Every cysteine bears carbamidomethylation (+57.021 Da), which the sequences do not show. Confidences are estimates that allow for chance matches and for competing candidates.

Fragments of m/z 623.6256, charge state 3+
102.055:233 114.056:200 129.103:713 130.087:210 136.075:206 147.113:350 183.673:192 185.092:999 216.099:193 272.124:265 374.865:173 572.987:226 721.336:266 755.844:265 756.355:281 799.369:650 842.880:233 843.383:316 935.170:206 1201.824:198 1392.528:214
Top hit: [+42.0106]-AASSSQVSEMKGVEDSSK (strong, 90%)
Modified residues: acetylation on the N-terminus
Formula: C74H125N21O33S
Theoretical neutral mass: 1867.8469 Da
Precursor error: +4.3 ppm
Bonds covered: 6 of 17
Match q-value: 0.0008
Protein match: Proline-rich transmembrane protein 2 (Prrt2, E9PUL5)
Position in protein: 2-19
Measured neutral mass: 1867.855 Da
Residues whose order the peaks leave open: S5-K11, G12-S17
Marked peaks:
y1 147.113
y7 721.336
y14 2+ 755.844
y15 2+ 799.369
y16 2+ 842.880
b1 114.056
b2 185.092
b3 272.124
y1-H2O 129.103
y1-NH3 130.087
SQ internal 216.099
E immonium 102.055
y16 2+ iso1 843.383

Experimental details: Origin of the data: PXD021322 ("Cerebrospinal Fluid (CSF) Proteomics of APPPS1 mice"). This one is from Mus musculus. Enzymatic digestion was performed using trypsin. MS instrument: Q Exactive | fragmentation: HCD.